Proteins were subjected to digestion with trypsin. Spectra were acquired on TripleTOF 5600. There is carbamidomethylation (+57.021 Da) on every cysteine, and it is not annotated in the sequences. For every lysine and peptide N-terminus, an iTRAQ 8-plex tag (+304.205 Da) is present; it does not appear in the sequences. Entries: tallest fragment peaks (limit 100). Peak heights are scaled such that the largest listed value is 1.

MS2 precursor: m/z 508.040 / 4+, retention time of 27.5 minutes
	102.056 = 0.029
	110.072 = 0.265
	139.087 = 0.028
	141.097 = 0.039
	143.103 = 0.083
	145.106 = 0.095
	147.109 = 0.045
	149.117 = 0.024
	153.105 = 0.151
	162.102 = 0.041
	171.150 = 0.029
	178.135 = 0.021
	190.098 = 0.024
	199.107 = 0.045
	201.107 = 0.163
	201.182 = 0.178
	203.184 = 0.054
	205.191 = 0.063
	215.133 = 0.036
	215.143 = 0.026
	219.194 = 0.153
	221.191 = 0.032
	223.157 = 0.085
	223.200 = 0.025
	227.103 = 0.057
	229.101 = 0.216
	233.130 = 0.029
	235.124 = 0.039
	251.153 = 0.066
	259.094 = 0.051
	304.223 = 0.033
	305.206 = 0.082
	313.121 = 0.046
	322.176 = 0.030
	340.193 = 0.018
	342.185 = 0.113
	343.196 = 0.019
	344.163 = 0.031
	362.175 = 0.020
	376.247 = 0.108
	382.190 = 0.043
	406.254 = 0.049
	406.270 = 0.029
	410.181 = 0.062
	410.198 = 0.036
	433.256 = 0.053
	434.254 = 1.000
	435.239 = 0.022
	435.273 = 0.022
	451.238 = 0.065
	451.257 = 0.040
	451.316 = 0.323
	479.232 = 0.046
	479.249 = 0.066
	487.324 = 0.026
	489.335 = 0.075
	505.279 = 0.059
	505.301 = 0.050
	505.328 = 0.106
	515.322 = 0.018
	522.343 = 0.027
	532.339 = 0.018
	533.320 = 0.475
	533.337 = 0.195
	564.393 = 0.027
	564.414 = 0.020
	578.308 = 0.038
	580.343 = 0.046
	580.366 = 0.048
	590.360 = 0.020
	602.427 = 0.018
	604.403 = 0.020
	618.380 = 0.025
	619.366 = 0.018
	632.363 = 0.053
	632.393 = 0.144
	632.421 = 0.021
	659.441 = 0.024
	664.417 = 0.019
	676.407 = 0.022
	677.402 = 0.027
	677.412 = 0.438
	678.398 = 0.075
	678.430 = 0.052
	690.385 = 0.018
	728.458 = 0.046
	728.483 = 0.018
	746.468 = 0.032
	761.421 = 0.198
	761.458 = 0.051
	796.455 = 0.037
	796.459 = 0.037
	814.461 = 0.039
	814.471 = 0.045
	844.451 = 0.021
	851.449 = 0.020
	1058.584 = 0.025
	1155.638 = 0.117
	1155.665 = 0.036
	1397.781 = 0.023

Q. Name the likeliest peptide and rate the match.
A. EVVELPMLHPEK (0.99)

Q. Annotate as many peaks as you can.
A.
m/z 451.316: y1
m/z 580.366: y2
m/z 677.412: y3
m/z 814.471: y4
m/z 1058.584: y6
m/z 1155.638: y7
m/z 578.308: y7^2
m/z 1397.781: y9
m/z 434.254: b1
m/z 533.320: b2
m/z 632.393: b3
m/z 761.421: b4
m/z 796.459: y4-H2O
m/z 690.385: y9-H2O^2
m/z 515.322: b2-H2O
m/z 406.254: a1
m/z 505.328: a2
m/z 604.403: a3
m/z 199.107: internal PE-CO
m/z 201.107: internal PM-CO
m/z 223.157: internal LH-CO
m/z 227.103: internal PE
m/z 229.101: internal PM
m/z 251.153: internal LH
m/z 342.185: internal LPM
m/z 382.190: internal MLH
m/z 479.249: internal PMLH
m/z 102.056: immonium E
m/z 110.072: immonium H

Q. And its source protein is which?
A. AAA+ ATPase domain-containing protein (Ahy_B06g081658, A0A444YLN0), residues 224 to 235 (not unique: other genes encoding it, 3).